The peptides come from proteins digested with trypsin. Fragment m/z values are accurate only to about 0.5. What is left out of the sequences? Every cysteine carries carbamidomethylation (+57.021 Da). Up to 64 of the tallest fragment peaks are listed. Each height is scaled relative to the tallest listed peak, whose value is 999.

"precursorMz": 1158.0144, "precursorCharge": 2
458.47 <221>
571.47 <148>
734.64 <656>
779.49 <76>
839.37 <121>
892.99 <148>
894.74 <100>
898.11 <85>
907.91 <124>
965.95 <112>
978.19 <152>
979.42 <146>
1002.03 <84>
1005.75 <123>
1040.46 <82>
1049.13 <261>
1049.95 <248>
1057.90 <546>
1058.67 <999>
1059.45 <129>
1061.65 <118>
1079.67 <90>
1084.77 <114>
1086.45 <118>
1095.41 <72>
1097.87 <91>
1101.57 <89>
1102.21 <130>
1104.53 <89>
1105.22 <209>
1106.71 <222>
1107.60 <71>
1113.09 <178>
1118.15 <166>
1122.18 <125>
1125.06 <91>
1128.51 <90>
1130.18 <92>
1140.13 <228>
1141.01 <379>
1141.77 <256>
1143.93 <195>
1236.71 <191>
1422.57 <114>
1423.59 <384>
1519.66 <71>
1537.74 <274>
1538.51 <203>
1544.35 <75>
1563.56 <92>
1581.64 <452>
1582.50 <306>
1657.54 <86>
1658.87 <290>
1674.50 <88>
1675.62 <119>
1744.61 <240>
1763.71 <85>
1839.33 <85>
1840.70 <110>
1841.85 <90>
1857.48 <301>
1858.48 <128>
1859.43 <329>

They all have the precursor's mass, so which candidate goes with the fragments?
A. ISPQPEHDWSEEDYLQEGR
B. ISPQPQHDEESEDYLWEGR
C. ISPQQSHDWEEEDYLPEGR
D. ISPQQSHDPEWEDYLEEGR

Choice C, ISPQQSHDWEEEDYLPEGR.

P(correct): 99%
Ions assigned: 458.47: y4, 571.47: y5, 734.64: y6, 978.19: b16^2 or y8, 1057.90: y17^2, 1061.65: b9-H2O, 1079.67: b9, 1101.57: y18^2, 1236.71: y10, 1422.57: y11, 1519.66: y12-H2O, 1537.74: y12, 1563.56: b13-H2O, 1581.64: b13, 1582.50: b13 iso1, 1674.50: y13, 1744.61: b14, 1840.70: b15-NH3, 1841.85: b15-NH3 iso1